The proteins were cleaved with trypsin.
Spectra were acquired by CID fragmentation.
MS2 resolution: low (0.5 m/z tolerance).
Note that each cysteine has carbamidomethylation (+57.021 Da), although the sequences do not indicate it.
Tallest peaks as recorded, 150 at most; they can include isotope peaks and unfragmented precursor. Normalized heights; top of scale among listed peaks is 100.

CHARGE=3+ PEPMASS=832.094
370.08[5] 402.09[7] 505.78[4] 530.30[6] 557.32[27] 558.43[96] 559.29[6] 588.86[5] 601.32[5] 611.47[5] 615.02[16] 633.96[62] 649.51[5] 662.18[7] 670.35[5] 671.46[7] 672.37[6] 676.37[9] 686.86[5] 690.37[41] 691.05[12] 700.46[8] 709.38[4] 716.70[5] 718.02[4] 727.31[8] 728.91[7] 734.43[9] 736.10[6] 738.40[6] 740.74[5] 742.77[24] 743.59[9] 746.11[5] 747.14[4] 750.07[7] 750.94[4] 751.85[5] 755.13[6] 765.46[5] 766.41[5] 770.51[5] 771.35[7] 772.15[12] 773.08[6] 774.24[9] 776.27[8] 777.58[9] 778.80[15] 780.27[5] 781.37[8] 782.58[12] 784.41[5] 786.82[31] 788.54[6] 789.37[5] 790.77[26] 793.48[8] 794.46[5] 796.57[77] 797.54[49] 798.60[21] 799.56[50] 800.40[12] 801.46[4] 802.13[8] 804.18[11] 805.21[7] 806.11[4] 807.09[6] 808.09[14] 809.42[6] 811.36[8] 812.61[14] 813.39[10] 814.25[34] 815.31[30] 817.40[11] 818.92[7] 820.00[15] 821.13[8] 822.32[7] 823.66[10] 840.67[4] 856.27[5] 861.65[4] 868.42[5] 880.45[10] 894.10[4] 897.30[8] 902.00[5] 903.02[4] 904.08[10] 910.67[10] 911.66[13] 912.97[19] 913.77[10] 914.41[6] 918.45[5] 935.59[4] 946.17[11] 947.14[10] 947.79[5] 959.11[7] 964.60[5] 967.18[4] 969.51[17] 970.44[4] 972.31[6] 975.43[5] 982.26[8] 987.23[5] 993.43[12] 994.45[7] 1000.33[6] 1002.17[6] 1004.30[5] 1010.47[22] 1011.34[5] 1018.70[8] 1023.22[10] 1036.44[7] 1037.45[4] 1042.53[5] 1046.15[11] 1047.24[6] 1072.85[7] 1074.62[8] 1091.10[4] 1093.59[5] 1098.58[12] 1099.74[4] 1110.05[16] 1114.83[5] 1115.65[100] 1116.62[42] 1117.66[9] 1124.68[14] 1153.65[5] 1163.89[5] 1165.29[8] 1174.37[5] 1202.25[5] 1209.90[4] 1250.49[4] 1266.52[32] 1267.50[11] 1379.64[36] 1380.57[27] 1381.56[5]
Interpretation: FEFDNMIIGQAIPSNFIPAIEK - 90%
Modifications: none
Calculated mass: 2493.2614 Da
Explained intensity: 40%
Bonds covered: 8 of 21
Precursor neutral mass: 2493.260 Da
Assigned peaks: 1115.65 y10; 558.43 y10^2; 633.96 b11^2; 799.56 y15^2; 1116.62 y10 13C; 690.37 b12^2; 1379.64 b12; 1266.52 b11; 1380.57 b12 13C; 557.32 y5; 742.77 y14^2; 1010.47 b8; 969.51 b17^2 or y18-H2O^2; 1110.05 b20^2 or y20^2; 615.02 y11^2; 993.43 b8-NH3; 782.58 b14^2; 1098.58 y10-NH3; 1267.50 b11 13C; 817.40 y7; 904.08 b16-H2O^2; 897.30 b7; 994.45 b8-NH3 13C; 1011.34 b8 13C; 670.35 y6; 1099.74 y10-NH3 13C